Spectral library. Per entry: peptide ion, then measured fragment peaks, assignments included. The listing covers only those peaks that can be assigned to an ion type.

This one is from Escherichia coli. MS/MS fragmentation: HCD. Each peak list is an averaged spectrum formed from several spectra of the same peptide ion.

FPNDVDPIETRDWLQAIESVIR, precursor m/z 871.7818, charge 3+
212.103 7 internal-PN
215.139 5 internal-IE-CO
217.134 11 a2
230.077 3 internal-ND
242.150 3 internal-LQ
243.134 4 internal-IE
245.128 7 b2
327.130 14 internal-PND
359.172 3 b3
426.198 6 internal-PNDV
474.198 9 b4
474.304 5 y4
545.273 6 a5
573.266 4 b5
603.346 3 y5
688.292 11 b6
716.428 3 y6
787.473 5 y7
793.937 13 y13²⁺
822.760 14 y21³⁺
858.457 6 y14²⁺
866.110 5 p-NH3³⁺
914.993 3 y15²⁺
915.520 8 y8
916.510 3 y8 iso1
955.011 4 y16-NH3²⁺
963.528 100 y16²⁺
1012.525 3 y17-NH3²⁺
1021.040 30 y17²⁺
1070.571 14 y18²⁺
1128.092 13 y19²⁺
1176.590 3 y20-NH3²⁺
1185.116 24 y20²⁺
1214.678 4 y10
1233.629 4 y21²⁺
Certainty: 0.99

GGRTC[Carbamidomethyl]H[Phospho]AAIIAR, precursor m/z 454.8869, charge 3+
110.072 86 immonium H
112.087 5 immonium R-NH3
115.087 8 internal-AA-CO
143.082 4 internal-AA
158.093 10 y1-NH3
175.119 41 y1
229.130 11 y2-NH3
246.156 10 y2
256.166 6 internal-AAI
271.152 2 b3
342.214 7 y3-NH3
354.189 8 b4-H2O
359.240 32 y3
375.131 20 b6²⁺
410.650 15 b7²⁺
422.228 35 p-H3PO4³⁺
446.168 10 b8²⁺
472.324 47 y4
502.710 2 b9²⁺
514.219 14 b5-H2O
543.362 100 y5
614.399 66 y6
Certainty: 0.99

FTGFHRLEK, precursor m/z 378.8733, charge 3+
84.045 7 immonium E-H2O
84.082 21 immonium K-NH3
86.097 31 immonium L/I
102.056 4 immonium E
110.072 19 immonium H
120.081 100 immonium F
129.103 21 y1-H2O
130.087 9 y1-NH3
131.082 2 internal-TG-CO
147.113 11 y1
159.077 3 internal-TG
221.129 9 a2
249.124 2 b2
258.146 2 y2-H2O
332.699 2 y5-H2O²⁺
333.193 2 y5-NH3²⁺
341.704 9 y5²⁺
406.231 2 y6-H2O²⁺
415.240 5 y6²⁺
435.238 1 y7-NH3²⁺
443.749 14 y7²⁺
485.269 3 y8-H2O²⁺
494.273 14 y8²⁺
536.294 2 internal-HRLE
545.342 4 y4
682.401 9 y5
829.471 2 y6
Certainty: 0.99

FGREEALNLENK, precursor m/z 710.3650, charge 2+
102.055 8 immonium E
120.081 13 immonium F
129.102 100 y1-H2O
130.086 16 y1-NH3
147.113 30 y1
244.093 6 internal-EN
244.129 22 y2-NH3
261.156 52 y2
337.151 6 b6-NH3²⁺
361.198 3 b3
372.188 13 y3-H2O
390.198 10 y3
450.715 4 b8-NH3²⁺
459.228 11 b8²⁺
503.283 7 y4
515.769 5 b9²⁺
591.297 6 a5
617.326 6 y5
619.283 8 b5
690.320 11 b6
701.363 8 p-H2O²⁺
701.855 20 p-NH3²⁺
775.407 6 a7
803.406 21 b7
900.419 4 b8-NH3
917.447 43 b8
1002.537 20 a9
1030.532 20 b9
1131.564 19 a10
1159.574 47 b10
1273.616 13 b11
1274.609 18 b11 iso1
Certainty: 0.99